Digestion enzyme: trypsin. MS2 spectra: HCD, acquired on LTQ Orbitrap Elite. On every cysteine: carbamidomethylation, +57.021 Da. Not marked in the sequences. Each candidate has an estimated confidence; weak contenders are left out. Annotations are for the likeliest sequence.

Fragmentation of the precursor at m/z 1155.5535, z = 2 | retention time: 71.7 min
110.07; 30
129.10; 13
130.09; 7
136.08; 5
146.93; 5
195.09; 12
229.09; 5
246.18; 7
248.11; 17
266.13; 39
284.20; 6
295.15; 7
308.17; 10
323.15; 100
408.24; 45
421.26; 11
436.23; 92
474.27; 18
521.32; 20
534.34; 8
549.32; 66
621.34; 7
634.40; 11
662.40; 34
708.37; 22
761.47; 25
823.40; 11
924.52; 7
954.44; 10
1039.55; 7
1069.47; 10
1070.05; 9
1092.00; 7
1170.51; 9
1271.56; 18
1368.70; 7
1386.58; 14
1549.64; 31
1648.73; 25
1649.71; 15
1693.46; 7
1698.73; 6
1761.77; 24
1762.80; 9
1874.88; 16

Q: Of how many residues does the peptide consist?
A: 21 residues in total.

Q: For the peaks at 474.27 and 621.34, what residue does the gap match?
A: Delta = 147.07; match: phenylalanine (F) (residue mass 147.07).

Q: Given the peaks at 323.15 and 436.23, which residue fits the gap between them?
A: The gap equals 113.08 and corresponds to leucine or isoleucine (L/I), which has a residue mass of 113.08.

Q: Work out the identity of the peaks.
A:
110.07 imm. H
129.10 y1-H2O
130.09 y1-NH3
136.08 imm. Y
195.09 internal HG
229.09 internal NN
246.18 y2
248.11 b3-H2O
266.13 b3
284.20 internal GII
295.15 a4
308.17 internal HGI
323.15 b4
408.24 a5
421.26 internal HGII
436.23 b5
474.27 y4
521.32 a6
549.32 b6
621.34 y5
634.40 a7
662.40 b7
708.37 y6
761.47 b8
823.40 y7
924.52 b9
954.44 y8
1039.55 b10
1069.47 y9
1170.51 y10
1271.56 y11
1386.58 y12
1549.64 y13
1648.73 y14
1761.77 y15
1874.88 y16

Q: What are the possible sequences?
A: GAHGIIIVYDTTDMDSFNNVK (confidence 0.99)

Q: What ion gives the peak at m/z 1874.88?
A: The peak at m/z 1874.88 is assigned to y16, which represents the last 16 residues (IIVYDTTDMDSFNNVK), charge 1+.